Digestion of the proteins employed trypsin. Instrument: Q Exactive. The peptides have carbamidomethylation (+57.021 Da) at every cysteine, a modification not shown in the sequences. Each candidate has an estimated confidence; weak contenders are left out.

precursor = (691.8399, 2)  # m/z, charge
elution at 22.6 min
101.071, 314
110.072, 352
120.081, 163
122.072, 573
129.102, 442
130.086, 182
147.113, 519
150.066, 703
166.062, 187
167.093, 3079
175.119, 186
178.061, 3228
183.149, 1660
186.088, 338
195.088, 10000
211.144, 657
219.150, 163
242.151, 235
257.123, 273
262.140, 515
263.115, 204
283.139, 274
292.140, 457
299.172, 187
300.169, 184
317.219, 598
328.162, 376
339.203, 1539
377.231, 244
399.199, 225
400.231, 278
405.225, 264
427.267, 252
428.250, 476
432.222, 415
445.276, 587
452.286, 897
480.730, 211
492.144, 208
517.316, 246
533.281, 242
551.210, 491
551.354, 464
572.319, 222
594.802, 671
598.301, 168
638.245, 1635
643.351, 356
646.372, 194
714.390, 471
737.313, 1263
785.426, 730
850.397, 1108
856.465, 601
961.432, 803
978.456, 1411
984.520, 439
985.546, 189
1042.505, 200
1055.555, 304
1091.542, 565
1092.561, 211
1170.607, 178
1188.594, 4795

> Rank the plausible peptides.
GHPIQIVSCEDK
Certainty: confident, 99%

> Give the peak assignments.
101.071 (Imm-Q); 110.072 (Imm-H); 129.102 (y1-H2O); 130.086 (y1-NH3); 147.113 (y1); 167.093 (a2); 183.149 (int PI-CO); 195.088 (b2); 211.144 (int PI); 242.151 (int IQ); 262.140 (y2); 292.140 (b3); 339.203 (int PIQ); 377.231 (a4); 405.225 (b4); 428.250 (int QIVS); 452.286 (int PIQI); 480.730 (y8-H2O^2); 533.281 (b5); 551.210 (y4); 551.354 (int PIQIV); 594.802 (y10^2); 638.245 (y5); 646.372 (b6); 737.313 (y6); 850.397 (y7); 961.432 (y8-NH3); 978.456 (y8); 1091.542 (y9); 1188.594 (y10)

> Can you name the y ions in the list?
y1, y2, y4, y5, y6, y7, y8, y9 and y10.

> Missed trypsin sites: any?
None.

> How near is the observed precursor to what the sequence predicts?
Calculated m/z 691.8403 implies an error of -0.5 ppm.

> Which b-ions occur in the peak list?
b2, b3, b4, b5 and b6.